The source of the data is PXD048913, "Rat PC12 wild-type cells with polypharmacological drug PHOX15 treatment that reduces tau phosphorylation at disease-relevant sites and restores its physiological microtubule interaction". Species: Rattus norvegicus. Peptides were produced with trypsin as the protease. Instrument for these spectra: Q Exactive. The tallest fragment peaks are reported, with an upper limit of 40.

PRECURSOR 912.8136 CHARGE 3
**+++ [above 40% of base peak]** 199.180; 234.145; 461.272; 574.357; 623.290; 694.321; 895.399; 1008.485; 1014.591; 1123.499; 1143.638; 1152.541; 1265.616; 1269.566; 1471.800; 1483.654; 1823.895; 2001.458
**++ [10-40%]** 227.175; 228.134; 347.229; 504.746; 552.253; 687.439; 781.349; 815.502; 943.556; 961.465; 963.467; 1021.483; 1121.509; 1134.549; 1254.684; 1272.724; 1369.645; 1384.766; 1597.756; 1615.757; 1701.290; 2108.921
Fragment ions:
mz,ion
234.145,y2
347.229,y3
461.272,y4
574.357,y5
687.439,y6
815.502,y7
943.556,y8
1014.591,y9
1143.638,y10
1384.766,y12
1471.800,y13
552.253,b6
623.290,b7
694.321,b8
781.349,b9
895.399,b10
1008.485,b11
504.746,b11^2+
1152.541,b13
1265.616,b14
961.465,b20^2+
1254.684,y11-NH3
199.180,internal IL-CO
227.175,internal IL
228.134,internal NL
Likeliest peptide: AGHQSAAASNLSGLSLQEAQQILNISK
Conf.: 0.99
Chemical formula: C115H194N36O41 | Calculated mass: 2735.4202 Da | Precursor error: -0.5 ppm | Share of listed intensity explained: 66% | Cleavages seen: 18 of 26 | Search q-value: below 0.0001 | Observed mass: 2735.419 Da